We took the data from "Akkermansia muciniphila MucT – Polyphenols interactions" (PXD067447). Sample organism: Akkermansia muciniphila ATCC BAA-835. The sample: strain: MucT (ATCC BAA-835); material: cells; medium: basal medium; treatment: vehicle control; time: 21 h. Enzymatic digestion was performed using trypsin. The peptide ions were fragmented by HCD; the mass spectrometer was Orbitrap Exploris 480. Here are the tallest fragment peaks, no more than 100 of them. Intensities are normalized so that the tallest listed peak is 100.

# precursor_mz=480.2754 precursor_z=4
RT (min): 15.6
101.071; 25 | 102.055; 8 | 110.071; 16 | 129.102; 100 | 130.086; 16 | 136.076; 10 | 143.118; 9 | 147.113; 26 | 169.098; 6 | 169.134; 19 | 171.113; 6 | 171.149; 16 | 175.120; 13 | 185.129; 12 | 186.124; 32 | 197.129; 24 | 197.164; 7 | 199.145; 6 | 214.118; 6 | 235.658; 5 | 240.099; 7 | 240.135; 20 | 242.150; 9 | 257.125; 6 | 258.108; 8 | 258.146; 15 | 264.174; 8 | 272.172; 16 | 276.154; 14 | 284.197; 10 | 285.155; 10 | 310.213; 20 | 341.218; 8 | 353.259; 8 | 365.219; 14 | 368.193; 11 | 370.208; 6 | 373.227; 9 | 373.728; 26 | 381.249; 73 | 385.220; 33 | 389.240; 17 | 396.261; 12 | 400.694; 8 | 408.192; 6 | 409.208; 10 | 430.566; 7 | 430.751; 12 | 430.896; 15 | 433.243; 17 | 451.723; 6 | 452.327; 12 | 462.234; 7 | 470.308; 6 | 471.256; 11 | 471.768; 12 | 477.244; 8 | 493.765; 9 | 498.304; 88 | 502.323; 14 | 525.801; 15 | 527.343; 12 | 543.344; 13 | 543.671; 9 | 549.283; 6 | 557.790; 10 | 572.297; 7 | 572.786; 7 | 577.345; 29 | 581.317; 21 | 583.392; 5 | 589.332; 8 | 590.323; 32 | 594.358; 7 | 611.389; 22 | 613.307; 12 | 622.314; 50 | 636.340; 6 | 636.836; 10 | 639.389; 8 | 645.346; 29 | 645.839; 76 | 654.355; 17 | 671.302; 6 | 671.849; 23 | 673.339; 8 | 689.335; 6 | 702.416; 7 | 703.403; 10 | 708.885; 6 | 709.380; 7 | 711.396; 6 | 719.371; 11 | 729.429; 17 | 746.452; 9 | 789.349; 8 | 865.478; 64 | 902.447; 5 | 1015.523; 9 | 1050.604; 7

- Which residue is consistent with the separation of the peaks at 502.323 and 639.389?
  Observed difference: 137.066. Matching residue: histidine (H). Residue mass: 137.059.

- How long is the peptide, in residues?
  Residues: 16.

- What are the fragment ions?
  [(147.113, "y1"), (276.154, "y2"), (389.240, "y3"), (502.323, "y4"), (639.389, "y5"), (865.478, "y7"), (433.243, "y7++"), (1050.604, "y9"), (525.801, "y9++"), (590.323, "y10++"), (654.355, "y11++"), (385.220, "b3"), (498.304, "b4"), (611.389, "b5"), (708.885, "b12++"), (129.102, "y1-H2O"), (130.086, "y1-NH3"), (258.146, "y2-H2O"), (581.317, "y10-H2O++"), (645.346, "y11-H2O++"), (645.839, "y11-NH3++"), (240.135, "b2-NH3"), (368.193, "b3-NH3"), (594.358, "b5-NH3"), (470.308, "a4"), (583.392, "a5"), (370.208, "int(QQL)"), (477.244, "int(PEHL)"), (719.371, "int(PEHLLE)"), (101.071, "immonium Q"), (102.055, "immonium E"), (110.071, "immonium H")]

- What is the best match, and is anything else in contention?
  KQQLIQEGKPEHLLEK (99%)

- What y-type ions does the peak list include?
  y1, y2, y3, y4, y5, y7, y9, y10 and y11.

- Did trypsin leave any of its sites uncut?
  The sequence shows 1: after K1.

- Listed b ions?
  b3, b4, b5 and b12.